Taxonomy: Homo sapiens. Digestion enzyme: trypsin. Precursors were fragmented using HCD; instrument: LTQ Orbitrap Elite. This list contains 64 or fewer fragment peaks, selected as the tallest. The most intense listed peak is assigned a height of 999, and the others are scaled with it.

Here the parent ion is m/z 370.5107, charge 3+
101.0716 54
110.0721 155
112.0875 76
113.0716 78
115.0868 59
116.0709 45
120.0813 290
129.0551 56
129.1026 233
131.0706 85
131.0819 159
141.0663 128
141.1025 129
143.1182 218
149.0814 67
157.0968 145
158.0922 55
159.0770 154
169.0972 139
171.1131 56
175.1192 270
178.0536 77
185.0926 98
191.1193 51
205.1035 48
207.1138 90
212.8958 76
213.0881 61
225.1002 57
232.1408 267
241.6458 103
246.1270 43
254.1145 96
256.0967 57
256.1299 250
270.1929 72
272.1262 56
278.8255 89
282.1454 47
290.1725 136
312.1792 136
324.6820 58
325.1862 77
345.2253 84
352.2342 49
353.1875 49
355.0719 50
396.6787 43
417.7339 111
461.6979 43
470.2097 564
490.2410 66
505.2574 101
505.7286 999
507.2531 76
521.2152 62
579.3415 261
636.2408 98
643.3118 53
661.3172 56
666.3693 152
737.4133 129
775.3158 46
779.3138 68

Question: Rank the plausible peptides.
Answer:
- VAFRDC[Carbamidomethyl]EGR (confident, 99%)

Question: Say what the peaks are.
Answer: 175.12 y1 +R, 232.14 y2 +G, 521.22 y4 +C[Carbamidomethyl]E, 636.24 y5 +D, 396.68 y6 2+ +R, 470.21 y7 2+ +F, 505.73 y8 2+ +A, 171.11 b2 +VA, 158.09 y1-NH3, 775.32 y6-NH3, 461.70 y7-NH3 2+, 143.12 a2, 490.24 internal AFRD, 112.09 immonium R-NH3, 120.08 immonium F

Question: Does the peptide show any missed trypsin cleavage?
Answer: The enzyme failed to cut after R4, giving a count of 1.

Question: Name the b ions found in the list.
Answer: b2.

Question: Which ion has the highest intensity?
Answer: It is y8 2+ at m/z 505.7286: the last 8 residues (AFRDCEGR), charge 2+.

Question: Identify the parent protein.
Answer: Fascin (FSCN1, Q16658), residues 221 to 229.